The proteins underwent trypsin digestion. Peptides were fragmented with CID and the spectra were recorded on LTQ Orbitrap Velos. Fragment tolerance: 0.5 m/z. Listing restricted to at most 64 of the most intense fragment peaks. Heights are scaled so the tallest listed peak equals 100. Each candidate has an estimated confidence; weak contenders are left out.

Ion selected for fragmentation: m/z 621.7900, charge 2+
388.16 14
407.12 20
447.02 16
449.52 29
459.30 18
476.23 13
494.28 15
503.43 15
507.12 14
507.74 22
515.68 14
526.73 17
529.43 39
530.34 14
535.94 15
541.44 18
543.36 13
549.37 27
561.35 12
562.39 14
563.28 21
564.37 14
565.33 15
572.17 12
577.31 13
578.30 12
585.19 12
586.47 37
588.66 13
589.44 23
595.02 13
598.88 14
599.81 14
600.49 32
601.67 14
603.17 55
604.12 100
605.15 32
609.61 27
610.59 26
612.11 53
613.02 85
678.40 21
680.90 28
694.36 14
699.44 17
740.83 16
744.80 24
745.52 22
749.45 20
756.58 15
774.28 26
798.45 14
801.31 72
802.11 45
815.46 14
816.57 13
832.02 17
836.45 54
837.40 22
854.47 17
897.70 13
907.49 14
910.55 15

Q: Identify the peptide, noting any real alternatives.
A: GDYASAENFLR
Confidence in the match: high, 98%

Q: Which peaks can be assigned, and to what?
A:
407.12,b4
476.23,b5-H2O
494.28,b5
549.37,y4
565.33,b6
613.02,parent-H2O++
678.40,y5
694.36,b7
749.45,y6
836.45,y7
837.40,y7 M+1
907.49,y8

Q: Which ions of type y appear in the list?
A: y4, y5, y6, y7 and y8.

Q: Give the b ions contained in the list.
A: b4, b5, b6 and b7.